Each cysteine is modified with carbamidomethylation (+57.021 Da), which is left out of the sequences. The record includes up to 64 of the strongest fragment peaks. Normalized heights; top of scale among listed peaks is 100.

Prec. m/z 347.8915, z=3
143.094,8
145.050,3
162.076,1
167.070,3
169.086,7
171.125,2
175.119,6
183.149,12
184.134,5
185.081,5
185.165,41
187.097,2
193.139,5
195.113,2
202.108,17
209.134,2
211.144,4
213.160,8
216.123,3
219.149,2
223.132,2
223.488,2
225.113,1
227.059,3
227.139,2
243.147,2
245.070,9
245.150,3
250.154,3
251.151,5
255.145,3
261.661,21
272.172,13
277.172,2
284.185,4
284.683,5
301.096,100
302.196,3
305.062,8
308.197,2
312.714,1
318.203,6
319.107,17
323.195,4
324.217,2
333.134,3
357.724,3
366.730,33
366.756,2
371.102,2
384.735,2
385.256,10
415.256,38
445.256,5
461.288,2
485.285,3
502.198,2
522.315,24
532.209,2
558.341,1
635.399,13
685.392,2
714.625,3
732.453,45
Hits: {"VLPPLHLPR": "very strong, 99%"}
Formula: C50H84N14O10
Monoisotopic mass: 1040.6495 Da
Error: +3.1 ppm
Backbone bonds with an ion: 7 of 8
Protein match: Vasorin (Vasn, Q9CZT5)
Precursor neutral mass: 1040.653 Da
Identified fragments: 732.453 -> y6; 185.165 -> a2; 415.256 -> y7^2+; 366.730 -> y6^2+; 522.315 -> y4; 261.661 -> y4^2+; 635.399 -> y5; 272.172 -> y2; 183.149 -> LP-CO internal; 385.256 -> y3; 213.160 -> b2; 318.203 -> y5^2+; 175.119 -> y1; 445.256 -> PPLH internal; 251.151 -> LH internal; 211.144 -> LP internal; 255.145 -> y2-NH3; 308.197 -> LPP internal; 461.288 -> PLHL internal; 277.172 -> y7^3+; 195.113 -> PP internal; 558.341 -> PPLHL internal

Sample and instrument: This sample is of Mus musculus origin. Proteins were digested with trypsin. Spectra were acquired by HCD fragmentation; the instrument was Q Exactive HF.